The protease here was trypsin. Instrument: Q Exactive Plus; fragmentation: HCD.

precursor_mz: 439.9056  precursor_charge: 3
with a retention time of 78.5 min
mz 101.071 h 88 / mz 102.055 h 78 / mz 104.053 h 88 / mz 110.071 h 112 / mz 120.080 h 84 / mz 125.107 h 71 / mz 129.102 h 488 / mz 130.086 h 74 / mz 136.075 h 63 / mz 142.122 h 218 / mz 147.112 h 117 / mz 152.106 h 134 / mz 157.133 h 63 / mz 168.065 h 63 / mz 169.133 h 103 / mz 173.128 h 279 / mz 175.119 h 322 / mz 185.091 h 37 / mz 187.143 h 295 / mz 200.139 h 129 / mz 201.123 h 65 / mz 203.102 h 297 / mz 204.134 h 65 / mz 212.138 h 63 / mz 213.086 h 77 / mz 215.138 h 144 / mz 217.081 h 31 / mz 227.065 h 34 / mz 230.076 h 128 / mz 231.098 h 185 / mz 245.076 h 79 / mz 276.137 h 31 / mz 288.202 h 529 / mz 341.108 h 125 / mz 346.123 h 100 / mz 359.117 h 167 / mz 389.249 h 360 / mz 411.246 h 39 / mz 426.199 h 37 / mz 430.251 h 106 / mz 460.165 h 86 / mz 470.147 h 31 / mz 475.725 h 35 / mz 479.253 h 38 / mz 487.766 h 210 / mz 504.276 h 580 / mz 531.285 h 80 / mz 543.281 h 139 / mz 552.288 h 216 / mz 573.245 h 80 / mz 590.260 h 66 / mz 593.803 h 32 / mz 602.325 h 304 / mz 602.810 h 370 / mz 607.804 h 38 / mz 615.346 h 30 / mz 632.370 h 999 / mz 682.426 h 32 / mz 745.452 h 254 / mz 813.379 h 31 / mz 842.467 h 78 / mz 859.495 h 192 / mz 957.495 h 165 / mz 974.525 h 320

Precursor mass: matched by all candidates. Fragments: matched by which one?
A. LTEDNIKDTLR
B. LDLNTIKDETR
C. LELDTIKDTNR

A, i.e. LTEDNIKDTLR.

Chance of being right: 99%
Labelled peaks: 102.06 immonium E | 175.12 y(1) | 187.14 a(2) | 203.10 internal TE-CO | 213.09 internal TE-H2O | 215.14 b(2) | 217.08 internal DT | 227.07 internal ED-H2O | 230.08 internal DN | 231.10 internal TE | 245.08 internal ED | 288.20 y(2) | 341.11 internal EDN-H2O | 346.12 internal TED | 359.12 internal EDN | 389.25 y(3) | 430.25 y(7)++ | 460.17 internal TEDN | 479.25 y(8)-NH3++ | 487.77 y(8)++ | 504.28 y(4) | 543.28 y(9)-H2O++ | 552.29 y(9)++ | 573.25 b(5) | 593.80 y(10)-H2O++ | 602.81 y(10)++ | 615.35 y(5)-NH3 | 632.37 y(5) | 745.45 y(6) | 842.47 y(7)-NH3 | 859.50 y(7) | 957.50 y(8)-NH3 | 974.53 y(8)